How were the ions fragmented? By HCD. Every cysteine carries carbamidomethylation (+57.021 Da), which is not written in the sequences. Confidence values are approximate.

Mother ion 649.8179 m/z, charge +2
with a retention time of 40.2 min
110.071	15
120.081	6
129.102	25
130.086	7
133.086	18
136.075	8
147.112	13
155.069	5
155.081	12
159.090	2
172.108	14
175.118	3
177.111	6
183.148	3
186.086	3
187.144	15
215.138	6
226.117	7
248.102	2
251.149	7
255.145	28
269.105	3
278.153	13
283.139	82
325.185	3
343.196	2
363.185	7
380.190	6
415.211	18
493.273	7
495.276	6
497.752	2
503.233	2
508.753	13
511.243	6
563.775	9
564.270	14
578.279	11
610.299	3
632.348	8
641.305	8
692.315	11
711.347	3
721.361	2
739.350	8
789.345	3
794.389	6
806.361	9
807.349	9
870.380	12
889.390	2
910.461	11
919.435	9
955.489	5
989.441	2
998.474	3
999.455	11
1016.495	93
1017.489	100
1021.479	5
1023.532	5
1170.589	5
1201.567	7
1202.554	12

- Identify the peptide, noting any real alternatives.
  PGQPLNNYHMK [99%]

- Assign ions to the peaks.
  imm H 110.071, y1-H2O+ 129.102, y1-NH3+ 130.086, imm Y 136.075, y1+ 147.112, b2+ 155.081, GQ internal 186.086, QP internal 226.117, a3+ 255.145, HM internal 269.105, y2+ 278.153, b3+ 283.139, PLN internal 325.185, b4+ 380.190, y3+ 415.211, b5+ 493.273, y8++ 508.753, b9++ 511.243, y9-NH3++ 564.270, y4+ 578.279, precursor-NH3++ 641.305, y5+ 692.315, b7+ 721.361, PLNNYH internal 739.350, y6+ 806.361, y7+ 919.435, y8-NH3+ 999.455, y8+ 1016.495, b9+ 1021.479, y10+ 1201.567

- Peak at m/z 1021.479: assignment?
  The ion b9+ accounts for m/z 1021.479: the first 9 residues (PGQPLNNYH), charge 1+.

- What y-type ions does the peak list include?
  y1, y2, y3, y4, y5, y6, y7, y8 and y10.